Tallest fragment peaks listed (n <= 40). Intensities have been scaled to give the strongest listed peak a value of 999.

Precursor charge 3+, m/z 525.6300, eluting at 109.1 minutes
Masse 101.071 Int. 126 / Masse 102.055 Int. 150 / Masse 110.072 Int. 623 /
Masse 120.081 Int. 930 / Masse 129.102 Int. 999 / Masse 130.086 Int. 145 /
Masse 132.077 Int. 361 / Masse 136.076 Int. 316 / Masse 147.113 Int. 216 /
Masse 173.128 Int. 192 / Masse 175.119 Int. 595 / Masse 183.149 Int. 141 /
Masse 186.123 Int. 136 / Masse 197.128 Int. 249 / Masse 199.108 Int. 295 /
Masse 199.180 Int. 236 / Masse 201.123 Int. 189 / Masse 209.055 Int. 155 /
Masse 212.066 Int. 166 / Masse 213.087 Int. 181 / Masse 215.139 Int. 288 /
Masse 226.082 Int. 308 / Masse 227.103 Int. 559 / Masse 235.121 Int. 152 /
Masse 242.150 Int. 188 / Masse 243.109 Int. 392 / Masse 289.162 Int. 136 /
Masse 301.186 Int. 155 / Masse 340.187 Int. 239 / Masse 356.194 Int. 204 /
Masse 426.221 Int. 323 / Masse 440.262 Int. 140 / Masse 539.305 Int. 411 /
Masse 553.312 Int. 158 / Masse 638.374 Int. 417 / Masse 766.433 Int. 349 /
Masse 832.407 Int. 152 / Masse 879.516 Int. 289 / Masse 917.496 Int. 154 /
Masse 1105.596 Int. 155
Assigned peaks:
  101.071 Q immonium
  102.055 E immonium
  110.072 H immonium
  175.119 y_1
  226.082 b_2-NH3
  243.109 b_2
  289.162 y_2
  340.187 int. LPE
  356.194 b_3
  426.221 y_3
  440.262 y_7++
  539.305 y_4
  553.312 y_9++
  638.374 y_5
  766.433 y_6
  879.516 y_7
Shortlist:
1. NQLLPELQVIHNR selected as M+1 (0.90)
Modified residues: none
Calculated mass: 1572.8736 Da
Matched intensity: 42%
Source protein: Importin-11 (IPO11, Q9UI26)
Precursor neutral mass: 1573.868 Da (M+1 peak)

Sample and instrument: This one is from Homo sapiens. Conditions of this sample: material: primary fibroblasts; treatment: untreated control; extract: cytoplasmic fraction; method: LC-MS/MS data-dependent, Q Exactive, label-free. Proteins were proteolysed with trypsin. Dissociation method: HCD.